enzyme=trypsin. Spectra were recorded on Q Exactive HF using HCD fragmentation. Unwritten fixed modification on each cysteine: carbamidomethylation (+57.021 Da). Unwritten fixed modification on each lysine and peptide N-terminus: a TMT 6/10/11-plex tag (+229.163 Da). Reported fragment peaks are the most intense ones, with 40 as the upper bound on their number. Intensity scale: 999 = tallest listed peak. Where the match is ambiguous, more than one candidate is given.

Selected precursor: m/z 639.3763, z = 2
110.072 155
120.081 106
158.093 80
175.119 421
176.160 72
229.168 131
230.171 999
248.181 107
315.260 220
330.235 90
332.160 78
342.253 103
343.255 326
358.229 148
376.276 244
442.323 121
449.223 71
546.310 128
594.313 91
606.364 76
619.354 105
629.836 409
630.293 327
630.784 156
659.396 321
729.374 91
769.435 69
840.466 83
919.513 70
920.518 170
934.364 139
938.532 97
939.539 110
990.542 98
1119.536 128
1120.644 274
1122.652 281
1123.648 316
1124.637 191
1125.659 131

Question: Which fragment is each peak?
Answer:
m/z 158.093: y1-NH3+
m/z 175.119: y1+
m/z 230.171: tag ion
m/z 330.235: a1+
m/z 332.160: internal PYA
m/z 358.229: b1+
m/z 546.310: b3+
m/z 619.354: y5+
m/z 659.396: b4+
m/z 919.513: b6+
m/z 920.518: y8+
m/z 990.542: b7+

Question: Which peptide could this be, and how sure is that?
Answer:
  QSTIPYALR: confident, 99%

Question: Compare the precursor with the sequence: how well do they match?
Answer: Calculated m/z 639.3744 implies an error of +3.0 ppm.

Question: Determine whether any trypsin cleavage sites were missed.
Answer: No.

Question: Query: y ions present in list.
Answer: y1, y5 and y8.

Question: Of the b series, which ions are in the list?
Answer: b1, b3, b4, b6 and b7.